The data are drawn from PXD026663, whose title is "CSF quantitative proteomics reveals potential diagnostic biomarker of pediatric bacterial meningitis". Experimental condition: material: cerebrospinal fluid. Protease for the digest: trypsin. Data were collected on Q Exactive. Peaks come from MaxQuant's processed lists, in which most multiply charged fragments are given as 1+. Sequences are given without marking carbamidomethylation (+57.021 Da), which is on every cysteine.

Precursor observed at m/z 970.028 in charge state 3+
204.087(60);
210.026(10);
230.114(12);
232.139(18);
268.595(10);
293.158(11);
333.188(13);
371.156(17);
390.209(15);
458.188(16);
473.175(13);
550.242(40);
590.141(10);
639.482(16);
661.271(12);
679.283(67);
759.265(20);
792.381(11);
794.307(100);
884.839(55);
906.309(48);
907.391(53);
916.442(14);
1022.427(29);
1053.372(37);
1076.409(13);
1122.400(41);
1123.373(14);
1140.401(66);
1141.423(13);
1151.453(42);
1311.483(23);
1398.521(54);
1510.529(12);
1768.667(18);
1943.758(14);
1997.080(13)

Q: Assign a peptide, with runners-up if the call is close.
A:
  DGYHDNGM[Oxidation]FSPSGESCEDIDECGTGR: 0.99

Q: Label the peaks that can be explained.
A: y2 232.139, y3 333.188, int PSGE 371.156, y4 390.209, int PSGES 458.188, b4 473.175, y5 550.242, y6-H2O 661.271, y6 679.283, b7 759.265, y7 794.307, y16²⁺ 884.839, b8 906.309, y8 907.391, y9 1022.427, b9 1053.372, b10-CH4SO 1076.409, b10-H2O 1122.400, b10-NH3 1123.373, b10 1140.401, y10 1151.453, y11 1311.483, y12 1398.521, b14 1510.529, y16 1768.667

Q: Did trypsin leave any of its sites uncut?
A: Missed cleavages: none.

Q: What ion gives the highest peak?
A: The ion observed at m/z 794.307 is y7. It represents the last 7 residues (DECGTGR), charge 1+.

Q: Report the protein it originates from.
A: Protein kinase C-binding protein NELL2 (NELL2, Q99435), residues 585 to 610.

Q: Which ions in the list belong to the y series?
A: y2, y3, y4, y5, y6, y7, y8, y9, y10, y11, y12 and y16.